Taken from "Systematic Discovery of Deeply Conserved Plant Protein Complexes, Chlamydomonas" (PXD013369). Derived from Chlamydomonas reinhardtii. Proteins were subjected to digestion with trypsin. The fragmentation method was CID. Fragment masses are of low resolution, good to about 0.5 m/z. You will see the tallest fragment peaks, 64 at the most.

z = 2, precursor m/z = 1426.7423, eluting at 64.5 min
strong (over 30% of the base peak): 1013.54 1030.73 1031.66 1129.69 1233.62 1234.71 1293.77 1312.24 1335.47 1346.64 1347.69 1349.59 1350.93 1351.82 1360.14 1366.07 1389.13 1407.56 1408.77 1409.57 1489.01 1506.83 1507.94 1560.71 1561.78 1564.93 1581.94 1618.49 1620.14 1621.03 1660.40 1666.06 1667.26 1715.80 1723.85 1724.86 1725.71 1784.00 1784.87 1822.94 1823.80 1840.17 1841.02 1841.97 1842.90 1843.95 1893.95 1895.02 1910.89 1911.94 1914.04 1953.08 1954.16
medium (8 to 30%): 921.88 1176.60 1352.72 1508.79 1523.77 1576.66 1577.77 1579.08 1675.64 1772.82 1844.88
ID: ALISIINPHAVYTILGYLFEC[Carbamidomethyl]MDAK
Conf.: fairly confident
Close rivals: nothing close
Elemental formula: C132H206N30O36S2
Calculated mass: 2851.4652 Da
Precursor error: +1.7 ppm
Intensity explained: 43%
Bonds covered: 9 of 24
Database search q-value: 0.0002
Protein match: Elongation factor 3 (CHLRE_04g222700v5, A8ISZ1)
Protein positions: 128-152
Assigned peaks:
1560.71	y13
1233.62	y10
1723.85	y14
1823.80	y15 M+1
1724.86	y14 M+1
1346.64	y11
1822.94	y15
1234.71	y10 M+1
1893.95	y16
1129.69	b11
1506.83	b14
1841.02	b17 M+1
1895.02	y16 M+1
1347.69	y11 M+1
1840.17	b17
1507.94	b14 M+1
1561.78	y13 M+1
1030.73	b10
1013.54	y8
1953.08	b18
1954.16	b18 M+1
1176.60	y9